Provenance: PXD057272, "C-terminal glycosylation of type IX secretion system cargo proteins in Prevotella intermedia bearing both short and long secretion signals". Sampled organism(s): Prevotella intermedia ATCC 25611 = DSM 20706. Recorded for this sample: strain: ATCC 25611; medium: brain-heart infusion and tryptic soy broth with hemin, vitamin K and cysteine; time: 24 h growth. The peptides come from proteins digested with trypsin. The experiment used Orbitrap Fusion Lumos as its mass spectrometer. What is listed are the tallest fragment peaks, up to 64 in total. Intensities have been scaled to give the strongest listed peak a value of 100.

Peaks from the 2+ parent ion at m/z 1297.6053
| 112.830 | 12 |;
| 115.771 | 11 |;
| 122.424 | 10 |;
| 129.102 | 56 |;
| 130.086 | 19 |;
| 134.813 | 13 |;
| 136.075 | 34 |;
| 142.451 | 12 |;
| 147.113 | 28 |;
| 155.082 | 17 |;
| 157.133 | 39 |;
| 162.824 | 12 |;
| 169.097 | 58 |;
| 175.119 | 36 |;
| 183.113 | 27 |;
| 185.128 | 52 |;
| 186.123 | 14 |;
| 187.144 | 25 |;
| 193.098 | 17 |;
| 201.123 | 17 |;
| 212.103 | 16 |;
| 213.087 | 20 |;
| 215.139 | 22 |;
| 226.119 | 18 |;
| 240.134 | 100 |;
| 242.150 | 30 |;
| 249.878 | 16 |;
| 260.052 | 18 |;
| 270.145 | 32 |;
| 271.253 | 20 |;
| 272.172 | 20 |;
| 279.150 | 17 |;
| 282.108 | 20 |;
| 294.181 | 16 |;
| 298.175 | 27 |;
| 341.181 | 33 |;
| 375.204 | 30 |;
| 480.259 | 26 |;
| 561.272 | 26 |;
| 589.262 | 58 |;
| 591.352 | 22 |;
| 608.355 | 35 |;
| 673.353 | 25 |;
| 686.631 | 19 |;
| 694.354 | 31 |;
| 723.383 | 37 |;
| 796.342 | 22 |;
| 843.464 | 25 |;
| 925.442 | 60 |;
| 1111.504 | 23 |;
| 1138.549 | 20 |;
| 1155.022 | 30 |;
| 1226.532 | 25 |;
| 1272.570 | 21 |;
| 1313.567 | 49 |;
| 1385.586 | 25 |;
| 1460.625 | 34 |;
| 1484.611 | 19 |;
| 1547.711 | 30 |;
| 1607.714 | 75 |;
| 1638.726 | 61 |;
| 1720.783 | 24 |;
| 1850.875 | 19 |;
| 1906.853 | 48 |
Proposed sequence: AITPAAYGEIFFSDADSDDKWFK
ID confidence: secure
Other contenders: none in contention
Modifications: none
Precursor error: -2.0 ppm
Bond coverage: 15 of 22
Matched peaks: 240.134 [internal-PAA], 1607.714 [y(13)], 925.442 [y(7)], 589.262 [internal-PAAYGE], 129.102 [y(1)-H2O], 185.128 [b(2)], 1313.567 [y(11)], 1906.853 [y(16)], 157.133 [a(2)], 723.383 [y(5)], 608.355 [y(4)], 136.075 [Imm-Y], 1460.625 [y(12)], 341.181 [internal-TPAA], 270.145 [internal-TPA], 1155.022 [y(20)²⁺], 147.113 [y(1)], 480.259 [y(3)], 1226.532 [y(10)], 1720.783 [y(14)], 1111.504 [y(9)], 130.086 [y(1)-NH3], 294.181 [y(2)]